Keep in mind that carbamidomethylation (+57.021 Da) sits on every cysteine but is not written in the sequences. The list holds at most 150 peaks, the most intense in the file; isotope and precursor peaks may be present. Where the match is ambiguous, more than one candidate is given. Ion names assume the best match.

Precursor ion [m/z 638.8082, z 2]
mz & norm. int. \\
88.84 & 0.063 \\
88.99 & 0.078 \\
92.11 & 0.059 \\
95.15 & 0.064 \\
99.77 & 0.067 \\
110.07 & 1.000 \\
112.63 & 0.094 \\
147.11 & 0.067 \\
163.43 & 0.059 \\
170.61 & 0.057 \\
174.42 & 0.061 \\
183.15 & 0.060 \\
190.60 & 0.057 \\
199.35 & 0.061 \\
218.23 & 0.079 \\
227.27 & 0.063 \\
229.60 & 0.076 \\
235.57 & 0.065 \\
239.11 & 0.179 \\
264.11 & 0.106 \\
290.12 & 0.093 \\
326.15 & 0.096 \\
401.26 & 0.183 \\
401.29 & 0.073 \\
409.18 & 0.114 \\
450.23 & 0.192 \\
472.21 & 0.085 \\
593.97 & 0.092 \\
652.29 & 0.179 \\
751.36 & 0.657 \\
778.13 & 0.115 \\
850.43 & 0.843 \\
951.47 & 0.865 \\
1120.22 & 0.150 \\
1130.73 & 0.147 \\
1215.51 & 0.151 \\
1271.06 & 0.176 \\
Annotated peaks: y4 450.23; y6 +SD 652.29; y7 +V 751.36; y8 +V 850.43; y9 +T 951.47; b3 +STH 326.15; b4-18 409.18; TH internal 239.11; immonium H 110.07
Call: STHTVVSDSTSR
Estimated probability: 90%
Chemical formula: C50H85N17O22
Intensity explained: 62%
Backbone bonds with an ion: 5 of 11
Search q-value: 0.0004

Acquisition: Organism of origin: Schistosoma mansoni. Protein digestion was performed with trypsin.